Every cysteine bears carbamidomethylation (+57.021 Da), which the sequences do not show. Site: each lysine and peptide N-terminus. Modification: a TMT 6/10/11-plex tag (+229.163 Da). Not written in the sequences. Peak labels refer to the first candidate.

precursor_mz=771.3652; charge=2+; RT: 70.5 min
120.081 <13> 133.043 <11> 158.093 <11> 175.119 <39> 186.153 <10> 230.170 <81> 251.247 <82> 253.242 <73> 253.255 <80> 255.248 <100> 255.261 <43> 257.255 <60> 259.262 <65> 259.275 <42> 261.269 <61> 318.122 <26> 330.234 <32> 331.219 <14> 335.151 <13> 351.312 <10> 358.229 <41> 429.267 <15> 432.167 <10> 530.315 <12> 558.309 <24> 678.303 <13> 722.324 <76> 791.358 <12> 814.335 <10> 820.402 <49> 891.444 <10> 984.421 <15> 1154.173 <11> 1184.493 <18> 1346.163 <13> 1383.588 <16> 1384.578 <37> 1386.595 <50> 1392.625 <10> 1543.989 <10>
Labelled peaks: 175.119: y1 +R, 335.151: y2 +C, 722.324: y6, 984.421: y8 +FD, 1184.493: y10 +AE, 358.229: b1 +Q, 429.267: b2 +A, 558.309: b3 +E, 820.402: b5 +FD, 891.444: b6 +A, 158.093: y1-NH3, 318.122: y2-NH3, 432.167: y3-NH3, 330.234: a1, 530.315: a3, 120.081: Imm-F, 133.043: Imm-C(cam), 230.170: tag ion
Putative IDs:
* QAEFDATTNCR (99%)
Modified residues: only the fixed ones
Elemental formula: C60[13C]4H101N18[15N]O23S
Calculated mass: 1540.7143 Da
Matched intensity: 38%
Bond coverage: 7 of 10
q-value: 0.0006
Species: Mytilus galloprovincialis
Neutral mass: 1540.716 Da

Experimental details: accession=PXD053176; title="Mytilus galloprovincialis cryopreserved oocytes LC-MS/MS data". Species: Mytilus galloprovincialis. Proteins were subjected to digestion with trypsin. What were the spectra measured on? LTQ Orbitrap Elite.